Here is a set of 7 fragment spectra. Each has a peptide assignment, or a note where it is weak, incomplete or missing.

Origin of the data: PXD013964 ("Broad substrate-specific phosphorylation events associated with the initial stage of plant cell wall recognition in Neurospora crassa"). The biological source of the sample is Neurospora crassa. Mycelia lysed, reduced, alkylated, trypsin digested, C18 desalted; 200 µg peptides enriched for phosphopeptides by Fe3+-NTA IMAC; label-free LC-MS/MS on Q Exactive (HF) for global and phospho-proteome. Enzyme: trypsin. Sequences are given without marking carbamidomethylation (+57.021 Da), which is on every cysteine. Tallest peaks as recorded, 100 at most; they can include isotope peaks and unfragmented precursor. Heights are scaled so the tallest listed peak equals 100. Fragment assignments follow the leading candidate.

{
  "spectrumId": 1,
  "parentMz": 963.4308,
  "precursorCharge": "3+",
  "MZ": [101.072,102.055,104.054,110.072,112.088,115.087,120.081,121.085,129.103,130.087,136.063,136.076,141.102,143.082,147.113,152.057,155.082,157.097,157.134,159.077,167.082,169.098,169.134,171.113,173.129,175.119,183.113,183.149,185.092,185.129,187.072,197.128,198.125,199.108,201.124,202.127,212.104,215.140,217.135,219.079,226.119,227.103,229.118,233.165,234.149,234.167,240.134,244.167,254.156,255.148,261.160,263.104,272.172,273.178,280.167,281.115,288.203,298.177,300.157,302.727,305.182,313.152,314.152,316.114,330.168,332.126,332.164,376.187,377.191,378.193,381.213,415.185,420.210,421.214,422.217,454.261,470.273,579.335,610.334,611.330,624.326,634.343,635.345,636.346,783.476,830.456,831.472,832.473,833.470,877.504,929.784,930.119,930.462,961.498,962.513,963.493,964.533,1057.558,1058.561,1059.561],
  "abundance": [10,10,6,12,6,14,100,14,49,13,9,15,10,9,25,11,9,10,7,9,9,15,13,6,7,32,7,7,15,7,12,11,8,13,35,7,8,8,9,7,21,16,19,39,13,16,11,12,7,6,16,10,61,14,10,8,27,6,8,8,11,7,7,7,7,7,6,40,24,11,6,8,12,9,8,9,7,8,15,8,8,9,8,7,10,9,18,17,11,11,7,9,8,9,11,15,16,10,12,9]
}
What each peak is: -
Suggested sequence: not identified

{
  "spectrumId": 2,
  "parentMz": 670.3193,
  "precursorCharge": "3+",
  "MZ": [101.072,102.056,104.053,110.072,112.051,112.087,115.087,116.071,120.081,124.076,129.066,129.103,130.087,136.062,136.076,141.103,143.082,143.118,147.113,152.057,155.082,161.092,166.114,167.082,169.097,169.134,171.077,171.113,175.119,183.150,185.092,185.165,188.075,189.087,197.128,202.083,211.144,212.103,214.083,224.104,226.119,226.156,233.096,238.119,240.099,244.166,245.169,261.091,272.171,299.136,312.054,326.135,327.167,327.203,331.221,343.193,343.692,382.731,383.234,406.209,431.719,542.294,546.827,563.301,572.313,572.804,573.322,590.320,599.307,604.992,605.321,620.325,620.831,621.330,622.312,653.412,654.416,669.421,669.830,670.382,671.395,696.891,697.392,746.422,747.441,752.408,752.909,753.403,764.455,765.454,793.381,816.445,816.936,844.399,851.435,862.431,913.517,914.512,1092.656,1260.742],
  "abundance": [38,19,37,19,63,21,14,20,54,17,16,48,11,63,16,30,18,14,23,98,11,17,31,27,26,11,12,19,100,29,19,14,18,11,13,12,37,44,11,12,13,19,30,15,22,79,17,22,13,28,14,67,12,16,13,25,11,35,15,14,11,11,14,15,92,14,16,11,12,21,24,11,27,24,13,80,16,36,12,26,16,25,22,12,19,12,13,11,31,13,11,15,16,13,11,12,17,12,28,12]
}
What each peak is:
y1: 175.119
y2: 331.221
y2^2+: 166.114
y7: 862.431
y7^2+: 431.719
b2: 261.091
y7-H3PO4: 764.455
y7-H3PO4^2+: 382.731
y13-H3PO4^2+: 696.891
a2: 233.096
imm Q: 101.072
imm E: 102.056
imm M: 104.053
imm R-NH3: 112.087
y7-H3PO4^2+ 13C: 383.234
y13-H3PO4^2+ 13C: 697.392
y7-H3PO4 13C: 765.454
Suggested sequence: MEQQ[Deamidated]SNSVQIPAS[Phospho]PVRR with an M+1 precursor (confidence 30%); alternatively MEQQSNSVQIPAS[Phospho]PVRR with an M+2 precursor (confidence 15%)

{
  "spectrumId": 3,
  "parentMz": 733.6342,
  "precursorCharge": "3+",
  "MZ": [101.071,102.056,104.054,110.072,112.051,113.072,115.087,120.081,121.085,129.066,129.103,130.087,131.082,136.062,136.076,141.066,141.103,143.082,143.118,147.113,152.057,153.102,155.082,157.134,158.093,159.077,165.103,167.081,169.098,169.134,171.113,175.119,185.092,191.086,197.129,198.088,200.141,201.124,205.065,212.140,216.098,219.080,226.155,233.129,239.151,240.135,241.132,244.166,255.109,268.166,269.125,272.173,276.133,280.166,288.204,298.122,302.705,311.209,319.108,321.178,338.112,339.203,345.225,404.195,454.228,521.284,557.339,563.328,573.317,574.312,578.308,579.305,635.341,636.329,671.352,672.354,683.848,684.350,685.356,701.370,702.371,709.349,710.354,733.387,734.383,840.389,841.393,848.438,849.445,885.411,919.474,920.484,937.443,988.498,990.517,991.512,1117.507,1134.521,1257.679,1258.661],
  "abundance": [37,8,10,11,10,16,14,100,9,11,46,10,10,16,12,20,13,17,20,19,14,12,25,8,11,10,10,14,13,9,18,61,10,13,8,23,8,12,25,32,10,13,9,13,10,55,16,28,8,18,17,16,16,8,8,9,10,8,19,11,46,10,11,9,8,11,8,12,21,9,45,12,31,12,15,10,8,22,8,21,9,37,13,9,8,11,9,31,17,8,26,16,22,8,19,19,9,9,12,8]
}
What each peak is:
y1: 175.119
y4: 521.284
y5: 578.308
y6: 709.349
y7: 840.389
y8: 937.443
b2: 205.065
b3: 319.108
y1-NH3: 158.093
y10-H3PO4: 1134.521
b2-CH4SO: 141.066
b3-CH4SO: 255.109
internal-FQQ: 404.195
imm Q: 101.071
imm M: 104.054
imm F: 120.081
imm F 13C: 121.085
y6 13C: 710.354
y7 13C: 841.393
Suggested sequence: M[Oxidation]GNIDGSFQQS[Phospho]PMMGFQAR with an M+1 precursor (confidence 95%)
Modified residues: oxidation on M1 and phosphorylation on S11; Chemical formula: C88H137N26O32PS3; Theoretical neutral mass: 2196.8792 Da; Share of listed intensity explained: 28%; Cleavages seen: 8 of 18; Organism: Neurospora crassa; Order not shown by the fragments: M1-G2, I4-S11, F16-A18

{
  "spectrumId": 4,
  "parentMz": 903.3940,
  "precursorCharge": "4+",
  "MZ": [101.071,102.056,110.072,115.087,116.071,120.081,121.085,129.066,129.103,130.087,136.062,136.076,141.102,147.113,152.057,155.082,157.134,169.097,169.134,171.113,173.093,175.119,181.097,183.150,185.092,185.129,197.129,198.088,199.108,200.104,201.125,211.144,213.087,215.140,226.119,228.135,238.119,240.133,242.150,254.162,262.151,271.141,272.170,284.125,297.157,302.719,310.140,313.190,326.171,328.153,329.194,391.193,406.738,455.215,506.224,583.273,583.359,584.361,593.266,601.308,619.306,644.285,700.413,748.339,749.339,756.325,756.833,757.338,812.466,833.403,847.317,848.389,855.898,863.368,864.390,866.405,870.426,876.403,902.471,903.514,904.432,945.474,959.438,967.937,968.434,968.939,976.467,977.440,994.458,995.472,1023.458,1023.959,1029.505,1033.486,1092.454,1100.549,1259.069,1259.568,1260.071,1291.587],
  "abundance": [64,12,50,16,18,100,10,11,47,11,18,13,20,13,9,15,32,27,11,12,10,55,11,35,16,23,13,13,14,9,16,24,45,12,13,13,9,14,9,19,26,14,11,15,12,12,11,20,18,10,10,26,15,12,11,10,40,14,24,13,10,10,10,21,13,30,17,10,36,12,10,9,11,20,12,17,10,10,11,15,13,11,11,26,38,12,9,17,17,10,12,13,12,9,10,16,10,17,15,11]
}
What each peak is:
y1: 175.119
y2: 262.151
y3: 391.193
y4: 506.224
y5: 619.306
y6: 748.339
y7: 863.368
y8: 976.467
y9: 1033.486
y12: 1291.587
y19^2+: 967.937
y24^2+: 1259.069
b10: 1092.454
y8-NH3: 959.438
y20-NH3^2+: 1023.458
b6-H3PO4: 593.266
b8-H2O: 847.317
b9-H3PO4: 866.405
b10-H3PO4: 994.458
internal-PDL: 326.171
internal-PDLE: 455.215
internal-PDLEQ: 583.273
imm Q: 101.071
imm E: 102.056
imm H: 110.072
y6 13C: 749.339
y19^2+ 13C: 968.434
y19^2+ 13C2: 968.939
y20-NH3^2+ 13C: 1023.959
y24^2+ 13C: 1259.568
y24^2+ 13C2: 1260.071
Suggested sequence: GTHDS[Phospho]ISSVQPDLEQPSHAGGHGSNGIDELDESR with an M+2 precursor (confidence 40%); alternatively GT[Phospho]HDSISSVQPDLEQPSHAGGHGSNGIDELDESR with an M+2 precursor (confidence 20%); alternatively GTHDSIS[Phospho]SVQPDLEQPSHAGGHGSNGIDELDESR with an M+2 precursor (confidence 15%); alternatively GTHDSISS[Phospho]VQPDLEQPSHAGGHGSNGIDELDESR with an M+2 precursor (confidence 10%)
Organism: Neurospora crassa

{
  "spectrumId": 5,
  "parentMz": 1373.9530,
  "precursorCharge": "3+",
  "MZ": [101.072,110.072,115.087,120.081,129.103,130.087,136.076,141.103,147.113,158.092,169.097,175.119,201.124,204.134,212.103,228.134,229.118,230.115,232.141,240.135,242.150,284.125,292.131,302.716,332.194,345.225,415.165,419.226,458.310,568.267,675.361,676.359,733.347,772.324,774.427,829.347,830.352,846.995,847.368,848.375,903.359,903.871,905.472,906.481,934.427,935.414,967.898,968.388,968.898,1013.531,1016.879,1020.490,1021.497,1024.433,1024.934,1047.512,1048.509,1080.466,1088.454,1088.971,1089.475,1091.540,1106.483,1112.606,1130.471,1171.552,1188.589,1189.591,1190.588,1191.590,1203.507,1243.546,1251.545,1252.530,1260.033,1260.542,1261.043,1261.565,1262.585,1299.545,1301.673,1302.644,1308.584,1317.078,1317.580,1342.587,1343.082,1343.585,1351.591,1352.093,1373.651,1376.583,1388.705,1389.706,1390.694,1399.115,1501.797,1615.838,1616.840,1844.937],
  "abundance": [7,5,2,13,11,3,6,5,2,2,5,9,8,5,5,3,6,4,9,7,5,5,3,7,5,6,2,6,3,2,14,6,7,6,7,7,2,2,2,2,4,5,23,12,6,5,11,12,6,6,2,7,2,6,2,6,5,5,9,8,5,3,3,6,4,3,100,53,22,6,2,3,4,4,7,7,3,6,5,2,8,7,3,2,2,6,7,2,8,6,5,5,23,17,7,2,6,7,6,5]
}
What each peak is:
y1: 175.119
y2: 232.141
y3: 345.225
y4: 458.310
y6: 675.361
y7: 774.427
y8: 905.472
y9: 1020.490
y10: 1091.540
y11: 1188.589
y12: 1301.673
y13: 1388.705
y14: 1501.797
y15: 1615.838
y17: 1844.937
b19^2+: 1016.879
y1-NH3: 158.092
y11-NH3: 1171.552
b8-H3PO4: 772.324
b9-H3PO4: 829.347
b13-H3PO4: 1261.565
b14-H3PO4: 1376.583
b19-H3PO4^2+: 967.898
b20-H3PO4^2+: 1024.433
b24-H3PO4^2+: 1260.033
internal-PA-CO: 141.103
internal-PA: 169.097
internal-IS: 201.124
internal-QT-H2O: 212.103
internal-NI: 228.134
internal-QT: 230.115
internal-IQ: 242.150
internal-PAD: 284.125
internal-PADM: 415.165
imm Q: 101.072
imm H: 110.072
y6 13C: 676.359
b9-H3PO4 13C: 830.352
y8 13C: 906.481
y9 13C: 1021.497
b20-H3PO4^2+ 13C: 1024.934
y11 13C: 1189.591
y11 13C2: 1190.588
y11 13C3: 1191.590
b24-H3PO4^2+ 13C: 1260.542
b24-H3PO4^2+ 13C2: 1261.043
y13 13C: 1389.706
y15 13C: 1616.840
Suggested sequence: SDS[Phospho]DAASRGPPTHDENGEEIQTQNISIPADMVGCIIGR with an M+2 precursor (confidence 40%); alternatively S[Phospho]DSDAASRGPPTHDENGEEIQTQNISIPADMVGCIIGR with an M+2 precursor (confidence 30%); alternatively SDSDAAS[Phospho]RGPPTHDENGEEIQTQNISIPADMVGCIIGR with an M+2 precursor (confidence 25%)
Organism: Neurospora crassa

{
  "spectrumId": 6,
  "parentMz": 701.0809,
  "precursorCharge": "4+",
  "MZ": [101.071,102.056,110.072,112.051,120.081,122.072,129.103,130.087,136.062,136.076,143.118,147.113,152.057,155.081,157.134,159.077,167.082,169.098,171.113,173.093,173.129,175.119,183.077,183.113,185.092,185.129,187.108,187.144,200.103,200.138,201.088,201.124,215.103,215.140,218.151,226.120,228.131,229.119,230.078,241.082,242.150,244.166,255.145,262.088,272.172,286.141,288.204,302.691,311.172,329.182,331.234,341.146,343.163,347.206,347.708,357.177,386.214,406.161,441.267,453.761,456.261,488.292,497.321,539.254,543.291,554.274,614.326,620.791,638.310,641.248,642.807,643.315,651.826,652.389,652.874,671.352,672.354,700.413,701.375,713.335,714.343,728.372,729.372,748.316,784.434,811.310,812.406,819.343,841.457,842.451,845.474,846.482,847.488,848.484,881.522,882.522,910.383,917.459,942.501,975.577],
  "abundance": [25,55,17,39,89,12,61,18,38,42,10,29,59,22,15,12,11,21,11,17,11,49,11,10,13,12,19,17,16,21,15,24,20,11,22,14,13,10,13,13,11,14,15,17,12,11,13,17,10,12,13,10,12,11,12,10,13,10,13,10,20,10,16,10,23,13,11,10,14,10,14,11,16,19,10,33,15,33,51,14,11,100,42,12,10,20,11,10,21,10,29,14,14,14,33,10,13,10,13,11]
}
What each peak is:
y1: 147.113
y2: 218.151
y3: 331.234
y8: 845.474
b8: 811.310
b8^2+: 406.161
b9: 910.383
y1-H2O: 129.103
y1-NH3: 130.087
y2-H2O: 200.138
y2-NH3: 201.124
y7-NH3^2+: 386.214
b8-H3PO4: 713.335
b9-H3PO4: 812.406
b14-H2O^2+: 748.316
imm Q: 101.071
imm E: 102.056
b8-H3PO4 13C: 714.343
y8 13C: 846.482
y8 13C2: 847.488
y8 13C3: 848.484
Suggested sequence: RASS[Phospho]SANGVM[Oxidation]NINDLEAQGTDLQIAK with an M+2 precursor (confidence 30%); alternatively RASSS[Phospho]ANGVM[Oxidation]NINDLEAQGTDLQIAK with an M+2 precursor (confidence 30%); alternatively RAS[Phospho]SSANGVM[Oxidation]NINDLEAQGTDLQIAK with an M+2 precursor (confidence 20%)
Organism: Neurospora crassa

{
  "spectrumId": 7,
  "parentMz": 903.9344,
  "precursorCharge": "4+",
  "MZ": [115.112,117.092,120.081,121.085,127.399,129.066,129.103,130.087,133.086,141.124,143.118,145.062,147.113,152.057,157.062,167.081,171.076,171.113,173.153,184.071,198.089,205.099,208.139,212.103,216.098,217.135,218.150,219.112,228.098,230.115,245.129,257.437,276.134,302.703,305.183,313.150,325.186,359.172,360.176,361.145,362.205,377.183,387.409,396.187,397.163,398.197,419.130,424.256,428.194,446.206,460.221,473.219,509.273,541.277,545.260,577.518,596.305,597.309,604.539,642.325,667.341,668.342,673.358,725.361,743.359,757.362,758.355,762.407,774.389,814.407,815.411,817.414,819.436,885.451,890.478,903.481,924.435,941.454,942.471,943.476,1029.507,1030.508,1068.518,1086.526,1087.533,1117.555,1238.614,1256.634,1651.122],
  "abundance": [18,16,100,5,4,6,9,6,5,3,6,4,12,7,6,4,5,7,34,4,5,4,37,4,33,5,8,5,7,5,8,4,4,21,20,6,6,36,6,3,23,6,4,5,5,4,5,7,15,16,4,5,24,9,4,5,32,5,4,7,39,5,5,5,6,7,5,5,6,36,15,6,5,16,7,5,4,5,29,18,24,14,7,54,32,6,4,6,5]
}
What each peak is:
y1: 147.113
y2: 218.150
y3: 305.183
y4: 362.205
y5: 509.273
y6: 596.305
y7: 667.341
y8: 814.407
y9: 885.451
y10: 942.471
y11: 1029.507
y12: 1086.526
y14: 1256.634
b2: 216.098
b3: 313.150
b4: 460.221
b7: 774.389
y1-H2O: 129.103
y1-NH3: 130.087
y12-H2O: 1068.518
y14-H2O: 1238.614
b2-H2O: 198.089
b7-NH3: 757.362
internal-AG: 129.066
internal-GL-CO: 143.118
internal-GS: 145.062
internal-GL: 171.113
internal-FG: 205.099
internal-NP: 212.103
internal-PF-CO: 217.135
internal-AF: 219.112
internal-TAG: 230.115
internal-PF: 245.129
internal-AFG: 276.134
internal-PGGL: 325.186
internal-NPF: 359.172
internal-AFAS: 377.183
internal-PGGLV: 424.256
internal-PFNS: 446.206
internal-NPFN: 473.219
imm F: 120.081
imm F 13C: 121.085
internal-NPF 13C: 360.176
y6 13C: 597.309
y7 13C: 668.342
y8 13C: 815.411
y10 13C: 943.476
y11 13C: 1030.508
y12 13C: 1087.533
Suggested sequence: TNPFNSITT[Phospho]PGGLVSPTAGASSAFGLGSGAFASFGSAK with an M+1 precursor (confidence 50%); alternatively TNPFNSITTPGGLVS[Phospho]PTAGASSAFGLGSGAFASFGSAK with an M+1 precursor (confidence 20%); alternatively TNPFNSIT[Phospho]TPGGLVSPTAGASSAFGLGSGAFASFGSAK with an M+1 precursor (confidence 10%)